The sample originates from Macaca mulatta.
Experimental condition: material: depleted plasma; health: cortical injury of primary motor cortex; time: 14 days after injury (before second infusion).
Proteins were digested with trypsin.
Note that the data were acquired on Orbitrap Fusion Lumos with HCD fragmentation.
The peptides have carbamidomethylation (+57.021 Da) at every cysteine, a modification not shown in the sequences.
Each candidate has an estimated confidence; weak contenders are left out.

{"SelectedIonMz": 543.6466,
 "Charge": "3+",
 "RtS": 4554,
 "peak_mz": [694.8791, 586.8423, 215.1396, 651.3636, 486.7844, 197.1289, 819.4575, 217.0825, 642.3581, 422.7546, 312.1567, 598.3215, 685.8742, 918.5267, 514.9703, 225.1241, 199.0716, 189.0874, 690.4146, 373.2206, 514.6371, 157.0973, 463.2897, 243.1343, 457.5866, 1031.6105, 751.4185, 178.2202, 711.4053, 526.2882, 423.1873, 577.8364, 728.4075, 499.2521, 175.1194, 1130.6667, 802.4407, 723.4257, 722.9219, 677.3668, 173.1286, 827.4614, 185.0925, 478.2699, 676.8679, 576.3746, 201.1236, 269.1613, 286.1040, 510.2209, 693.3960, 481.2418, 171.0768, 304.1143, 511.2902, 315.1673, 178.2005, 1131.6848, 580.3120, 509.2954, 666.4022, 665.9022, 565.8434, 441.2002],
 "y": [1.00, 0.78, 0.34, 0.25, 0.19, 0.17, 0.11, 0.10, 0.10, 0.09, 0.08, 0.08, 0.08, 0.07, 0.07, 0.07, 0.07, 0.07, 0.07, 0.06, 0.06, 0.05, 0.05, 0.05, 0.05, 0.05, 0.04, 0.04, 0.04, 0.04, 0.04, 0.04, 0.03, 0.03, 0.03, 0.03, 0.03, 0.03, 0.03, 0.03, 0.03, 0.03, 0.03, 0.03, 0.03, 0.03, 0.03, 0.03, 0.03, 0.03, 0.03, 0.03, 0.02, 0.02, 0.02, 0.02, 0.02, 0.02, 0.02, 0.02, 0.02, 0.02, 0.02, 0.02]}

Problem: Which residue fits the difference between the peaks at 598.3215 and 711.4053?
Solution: gap=113.0838; residue=leucine or isoleucine (L/I); residue mass=113.0841

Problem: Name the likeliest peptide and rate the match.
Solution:
* SPNSIVIVENLTSKK: confident

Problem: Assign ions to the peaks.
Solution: 157.0973 [a2], 185.0925 [b2], 463.2897 [y4], 481.2418 [b5-H2O], 499.2521 [b5], 514.6371 [y14(3+)], 514.9703 [y14(3+) iso1], 565.8434 [y10(2+)], 576.3746 [y5], 580.3120 [b6-H2O], 598.3215 [b6], 665.9022 [y12(2+)], 666.4022 [y12(2+) iso1], 690.4146 [y6], 693.3960 [b7-H2O], 711.4053 [b7], 722.9219 [y13(2+)], 723.4257 [y13(2+) iso1], 819.4575 [y7], 918.5267 [y8], 1031.6105 [y9]